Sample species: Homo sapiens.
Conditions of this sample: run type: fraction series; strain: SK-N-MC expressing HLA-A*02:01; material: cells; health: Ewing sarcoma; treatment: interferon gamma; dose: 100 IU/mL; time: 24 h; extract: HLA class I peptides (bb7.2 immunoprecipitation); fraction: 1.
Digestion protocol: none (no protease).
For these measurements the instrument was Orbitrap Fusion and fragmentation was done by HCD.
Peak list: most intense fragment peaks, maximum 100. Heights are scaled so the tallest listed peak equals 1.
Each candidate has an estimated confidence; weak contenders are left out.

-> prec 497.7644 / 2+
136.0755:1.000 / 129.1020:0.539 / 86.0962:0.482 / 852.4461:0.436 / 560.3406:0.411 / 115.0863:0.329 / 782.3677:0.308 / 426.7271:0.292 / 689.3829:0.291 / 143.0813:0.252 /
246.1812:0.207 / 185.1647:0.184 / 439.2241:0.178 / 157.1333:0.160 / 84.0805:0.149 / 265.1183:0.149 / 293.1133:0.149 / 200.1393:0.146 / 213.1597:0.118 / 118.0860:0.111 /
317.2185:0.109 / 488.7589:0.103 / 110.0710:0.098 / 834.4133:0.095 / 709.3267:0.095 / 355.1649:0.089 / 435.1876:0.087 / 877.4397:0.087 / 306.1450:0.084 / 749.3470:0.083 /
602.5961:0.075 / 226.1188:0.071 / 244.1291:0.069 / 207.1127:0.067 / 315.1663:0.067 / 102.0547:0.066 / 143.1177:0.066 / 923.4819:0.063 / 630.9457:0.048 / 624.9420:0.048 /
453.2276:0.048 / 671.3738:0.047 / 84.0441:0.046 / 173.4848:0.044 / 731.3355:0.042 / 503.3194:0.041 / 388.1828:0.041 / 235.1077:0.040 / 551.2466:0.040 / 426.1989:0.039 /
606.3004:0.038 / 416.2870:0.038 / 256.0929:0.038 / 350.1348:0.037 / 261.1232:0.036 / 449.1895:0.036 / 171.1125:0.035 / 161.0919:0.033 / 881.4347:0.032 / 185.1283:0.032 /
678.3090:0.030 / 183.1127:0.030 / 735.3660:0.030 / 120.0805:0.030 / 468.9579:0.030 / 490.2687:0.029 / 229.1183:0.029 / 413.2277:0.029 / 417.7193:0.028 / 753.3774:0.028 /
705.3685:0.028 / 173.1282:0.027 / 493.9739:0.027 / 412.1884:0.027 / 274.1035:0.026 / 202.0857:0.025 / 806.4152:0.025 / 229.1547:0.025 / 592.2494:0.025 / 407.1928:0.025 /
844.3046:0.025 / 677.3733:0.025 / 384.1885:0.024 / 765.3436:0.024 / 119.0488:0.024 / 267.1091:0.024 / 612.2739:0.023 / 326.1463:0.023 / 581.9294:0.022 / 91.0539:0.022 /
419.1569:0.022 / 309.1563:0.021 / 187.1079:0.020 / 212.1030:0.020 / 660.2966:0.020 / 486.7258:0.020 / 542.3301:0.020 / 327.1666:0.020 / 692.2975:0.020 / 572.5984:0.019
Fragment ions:
m/z 118.0860: y1 +V
m/z 246.1812: y2 +K
m/z 317.2185: y3 +A
m/z 416.2870: y4 +V
m/z 503.3194: y5 +S
m/z 560.3406: y6 +G
m/z 689.3829: y7 +E
m/z 852.4461: y8 +Y
m/z 426.7271: y8^2
m/z 923.4819: y9 +A
m/z 143.0813: b2 +AA
m/z 306.1450: b3 +Y
m/z 435.1876: b4 +E
m/z 678.3090: b7 +GSV
m/z 749.3470: b8 +A
m/z 877.4397: b9 +K
m/z 439.2241: b9^2
m/z 229.1547: y2-17
m/z 542.3301: y6-18
m/z 671.3738: y7-18
m/z 417.7193: y8-18^2
m/z 660.2966: b7-18
m/z 731.3355: b8-18
m/z 115.0863: a2
m/z 407.1928: a4
m/z 488.7589: prec-18^2
m/z 143.1177: int(VA-28)
m/z 171.1125: int(VA)
m/z 187.1079: int(SV)
m/z 200.1393: int(AK)
m/z 207.1127: int(AY-28)
m/z 226.1188: int(GSV-18)
m/z 235.1077: int(AY)
m/z 244.1291: int(GSV)
m/z 256.0929: int(EGS-18)
m/z 265.1183: int(YE-28)
m/z 274.1035: int(EGS)
m/z 293.1133: int(YE)
m/z 315.1663: int(GSVA)
m/z 350.1348: int(YEG)
m/z 84.0441: imm E-18
m/z 84.0805: imm K-17
m/z 102.0547: imm E
m/z 136.0755: imm Y
Candidates:
* AAYEGSVAKV - confident
Mods: none; Chemical formula: C44H71N11O15; Calculated mass: 993.5131 Da; Error: +1.1 ppm; Cleavages seen: 9 of 9; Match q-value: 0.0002; Taxon: Homo sapiens